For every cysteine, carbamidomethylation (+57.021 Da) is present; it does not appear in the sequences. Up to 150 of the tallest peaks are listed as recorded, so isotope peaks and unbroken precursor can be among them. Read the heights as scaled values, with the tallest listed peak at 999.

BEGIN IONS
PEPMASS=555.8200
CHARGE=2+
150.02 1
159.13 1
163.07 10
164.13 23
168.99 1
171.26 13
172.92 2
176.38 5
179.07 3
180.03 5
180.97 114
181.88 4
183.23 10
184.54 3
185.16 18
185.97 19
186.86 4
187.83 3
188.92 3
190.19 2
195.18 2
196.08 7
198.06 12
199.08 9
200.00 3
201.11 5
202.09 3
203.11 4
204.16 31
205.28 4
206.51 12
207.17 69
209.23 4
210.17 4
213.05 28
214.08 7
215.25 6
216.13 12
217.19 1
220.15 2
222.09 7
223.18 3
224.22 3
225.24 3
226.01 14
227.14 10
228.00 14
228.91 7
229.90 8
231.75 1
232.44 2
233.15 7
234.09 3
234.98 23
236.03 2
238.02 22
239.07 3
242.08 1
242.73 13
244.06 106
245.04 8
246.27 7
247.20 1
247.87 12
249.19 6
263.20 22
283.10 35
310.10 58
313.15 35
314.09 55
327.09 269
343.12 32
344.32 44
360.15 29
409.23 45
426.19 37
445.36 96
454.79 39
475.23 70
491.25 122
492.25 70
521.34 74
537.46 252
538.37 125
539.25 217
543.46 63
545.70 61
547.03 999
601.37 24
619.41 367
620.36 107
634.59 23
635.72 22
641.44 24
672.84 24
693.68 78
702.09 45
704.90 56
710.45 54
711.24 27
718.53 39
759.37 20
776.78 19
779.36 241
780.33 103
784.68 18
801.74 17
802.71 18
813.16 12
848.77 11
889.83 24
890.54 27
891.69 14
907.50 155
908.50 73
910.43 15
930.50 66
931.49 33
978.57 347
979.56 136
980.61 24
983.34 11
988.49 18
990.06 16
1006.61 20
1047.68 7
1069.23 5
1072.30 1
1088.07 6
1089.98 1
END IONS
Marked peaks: 164.13 [y1-NH3+], 180.97 [y1+], 204.16 [b2+], 409.23 [y3+], 445.36 [y7-H2O++], 475.23 [b4-NH3+], 492.25 [b4+], 547.03 [precursor-H2O++], 601.37 [y5-H2O+], 619.41 [y5+], 620.36 [y5+ isotope], 779.36 [y6+], 780.33 [y6+ isotope], 890.54 [y7-NH3+], 891.69 [y7-NH3+ isotope], 907.50 [y7+], 908.50 [y7+ isotope], 930.50 [b8+], 931.49 [b8+ isotope], 978.57 [y8+], 979.56 [y8+ isotope]
Proposed sequence: K[Label:2H(4)]AQCPIVER[Label:13C(6)]
Certainty: firm
Mods: a SILAC label on K1 and a heavy SILAC label on R9; Theoretical neutral mass: 1109.6260 Da; Bonds covered: 6 of 8; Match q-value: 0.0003; Species: Homo sapiens; Residues the ladder does not order: P5-I6, V7-E8

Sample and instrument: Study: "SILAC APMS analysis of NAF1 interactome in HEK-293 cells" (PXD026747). Species sampled: Homo sapiens. The sample: strain: Flp-In T-REx 293; material: cells; time: 3 h induction. Proteolysis: trypsin. These spectra were measured on LTQ Orbitrap Elite. Expect fragment mass errors of up to 0.5 m/z.